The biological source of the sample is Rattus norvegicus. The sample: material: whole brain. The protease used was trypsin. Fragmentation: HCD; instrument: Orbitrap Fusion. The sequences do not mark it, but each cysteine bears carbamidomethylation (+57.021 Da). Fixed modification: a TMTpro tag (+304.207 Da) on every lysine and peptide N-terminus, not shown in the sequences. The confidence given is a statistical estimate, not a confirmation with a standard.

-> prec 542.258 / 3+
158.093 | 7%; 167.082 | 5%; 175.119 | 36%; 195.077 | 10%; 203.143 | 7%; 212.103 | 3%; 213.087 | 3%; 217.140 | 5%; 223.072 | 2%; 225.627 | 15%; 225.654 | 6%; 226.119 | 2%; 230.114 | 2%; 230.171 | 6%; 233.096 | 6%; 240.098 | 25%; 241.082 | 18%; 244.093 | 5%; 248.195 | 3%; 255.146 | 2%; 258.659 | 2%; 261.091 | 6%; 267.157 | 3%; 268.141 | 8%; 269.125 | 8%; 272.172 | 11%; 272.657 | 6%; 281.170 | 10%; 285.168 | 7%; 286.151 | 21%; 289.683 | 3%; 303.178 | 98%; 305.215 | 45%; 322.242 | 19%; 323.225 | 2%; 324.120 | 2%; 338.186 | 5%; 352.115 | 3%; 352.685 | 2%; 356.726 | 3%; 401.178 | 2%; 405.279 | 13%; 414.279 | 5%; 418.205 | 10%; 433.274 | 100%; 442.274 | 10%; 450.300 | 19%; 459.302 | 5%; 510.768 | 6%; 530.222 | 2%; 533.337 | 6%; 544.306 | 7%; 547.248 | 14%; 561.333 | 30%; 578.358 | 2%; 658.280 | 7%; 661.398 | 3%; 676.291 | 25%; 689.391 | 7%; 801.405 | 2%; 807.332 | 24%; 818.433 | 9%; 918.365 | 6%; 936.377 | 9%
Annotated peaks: 175.119 y1 +R, 303.178 y2 +Q, 418.205 y3 +D, 547.248 y4 +E, 676.291 y5 +E, 807.332 y6 +M, 936.377 y7 +E, 433.274 b1 +Q, 561.333 b2 +Q, 689.391 b3 +Q, 818.433 b4 +E, 158.093 y1-NH3, 285.168 y2-H2O, 286.151 y2-NH3, 401.178 y3-NH3, 530.222 y4-NH3, 658.280 y5-H2O, 918.365 y7-H2O, 544.306 b2-NH3, 801.405 b4-NH3, 405.279 a1, 533.337 a2, 661.398 a3, 233.096 EM-CO internal, 244.093 DQ internal, 261.091 EM internal, 305.215 intact tag
Potential peptides:
* QQQEMEEDQR: near certain
PTMs: only the fixed ones; Share of listed intensity explained: 67%; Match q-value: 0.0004; Species: Rattus norvegicus; Measured neutral mass: 1623.752 Da